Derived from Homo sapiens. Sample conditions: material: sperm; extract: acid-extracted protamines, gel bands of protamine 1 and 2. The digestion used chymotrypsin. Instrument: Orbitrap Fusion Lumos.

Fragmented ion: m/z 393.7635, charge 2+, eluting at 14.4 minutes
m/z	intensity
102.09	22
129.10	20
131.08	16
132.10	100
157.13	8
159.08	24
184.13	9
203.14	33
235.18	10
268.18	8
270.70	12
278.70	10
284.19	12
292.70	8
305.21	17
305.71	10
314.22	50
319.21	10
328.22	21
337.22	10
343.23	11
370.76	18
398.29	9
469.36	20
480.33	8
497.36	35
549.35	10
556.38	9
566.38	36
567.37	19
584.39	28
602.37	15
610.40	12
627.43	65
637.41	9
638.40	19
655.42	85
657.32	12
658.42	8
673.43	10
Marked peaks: y1 132.10 | y2 203.14 | y6 658.42 | b3 398.29 | b4 497.36 | b5 584.39 | b5++ 292.70 | b6 655.42 | b6++ 328.22 | b2-NH3 268.18 | b4-NH3 480.33 | b5-H2O 566.38 | b5-NH3++ 284.19 | b6-H2O 637.41 | b6-NH3 638.40 | b6-H2O++ 319.21 | a6 627.43 | internal SA-CO 131.08 | internal SA 159.08
Candidate sequences:
* KRLVSAL 0.99
Modifications: none | Molecular formula: C35H67N11O9 | Calculated monoisotopic mass: 785.5123 Da | Error: +0.2 ppm | Backbone bonds with an ion: 5 of 6 | Source protein: A-kinase anchor protein 4 (AKAP4, Q5JQC9) | Position in protein: 428-434 | Measured neutral mass: 785.512 Da | Residues the ladder does not order: R2-L3